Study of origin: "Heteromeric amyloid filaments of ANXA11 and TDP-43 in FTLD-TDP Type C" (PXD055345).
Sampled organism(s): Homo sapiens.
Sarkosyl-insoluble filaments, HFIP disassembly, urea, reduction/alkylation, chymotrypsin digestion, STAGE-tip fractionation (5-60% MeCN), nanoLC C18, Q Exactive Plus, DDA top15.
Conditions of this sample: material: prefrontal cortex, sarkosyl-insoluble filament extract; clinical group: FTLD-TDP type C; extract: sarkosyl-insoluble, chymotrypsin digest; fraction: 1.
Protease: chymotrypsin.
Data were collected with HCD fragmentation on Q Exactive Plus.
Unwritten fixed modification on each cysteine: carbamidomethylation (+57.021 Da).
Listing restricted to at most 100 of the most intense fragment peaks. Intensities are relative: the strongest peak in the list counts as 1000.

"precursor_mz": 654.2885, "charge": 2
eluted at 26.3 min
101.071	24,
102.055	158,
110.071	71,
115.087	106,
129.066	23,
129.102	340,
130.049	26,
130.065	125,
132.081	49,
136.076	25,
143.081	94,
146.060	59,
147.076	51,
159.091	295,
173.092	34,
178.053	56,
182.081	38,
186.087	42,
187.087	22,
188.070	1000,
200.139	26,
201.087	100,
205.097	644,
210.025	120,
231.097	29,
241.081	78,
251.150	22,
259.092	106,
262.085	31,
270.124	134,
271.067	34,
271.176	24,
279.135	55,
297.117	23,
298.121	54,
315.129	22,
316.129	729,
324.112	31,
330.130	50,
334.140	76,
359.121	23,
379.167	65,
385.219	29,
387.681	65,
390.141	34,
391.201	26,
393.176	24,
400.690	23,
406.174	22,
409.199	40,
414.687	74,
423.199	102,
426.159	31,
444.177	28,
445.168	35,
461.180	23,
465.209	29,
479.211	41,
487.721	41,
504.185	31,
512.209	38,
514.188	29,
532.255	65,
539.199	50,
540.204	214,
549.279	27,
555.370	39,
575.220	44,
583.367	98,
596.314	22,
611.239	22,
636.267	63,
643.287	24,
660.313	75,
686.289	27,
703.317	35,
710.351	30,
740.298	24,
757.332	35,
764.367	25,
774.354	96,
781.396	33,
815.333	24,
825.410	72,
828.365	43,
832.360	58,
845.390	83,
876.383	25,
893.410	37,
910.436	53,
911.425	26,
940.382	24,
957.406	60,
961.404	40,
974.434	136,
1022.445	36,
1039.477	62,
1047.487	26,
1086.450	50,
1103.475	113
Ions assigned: 101.071: imm Q; 102.055: imm E; 115.087: a2; 143.081: b2; 159.091: imm W; 173.092: int. AE-CO; 186.087: int. NA; 187.087: y1-H2O; 200.139: int. AK; 201.087: int. AE; 205.097: y1; 231.097: int. EE-CO; 241.081: int. EE-H2O; 259.092: int. EE; 262.085: int. NM(+15.99); 271.176: b3; 297.117: int. NAE-H2O; 315.129: int. NAE; 316.129: y2-H2O; 330.130: int. AEE; 334.140: y2; 379.167: b7-NH3^2; 385.219: b4; 387.681: b7^2; 390.141: int. NM(+15.99)Q; 414.687: b8-NH3^2; 423.199: b8^2; 445.168: y3-H2O; 461.180: int. M(+15.99)QNA; 479.211: b9-NH3^2; 487.721: b9^2; 504.185: int. NM(+15.99)QN; 532.255: b5; 596.314: b6-CH4SO; 643.287: b6-NH3; 660.313: b6; 757.332: b7-NH3; 774.354: b7; 781.396: b8-CH4SO; 828.365: b8-NH3; 845.390: b8; 910.436: b9-CH4SO; 957.406: b9-NH3; 974.434: b9; 1039.477: b10-CH4SO; 1086.450: b10-NH3; 1103.475: b10
Possible peptides:
- AAKNM(+15.99)QNAEEW - 99%
Precursor error: +1.0 ppm; Cleavages seen: 9 of 10; Observed mass: 1306.562 Da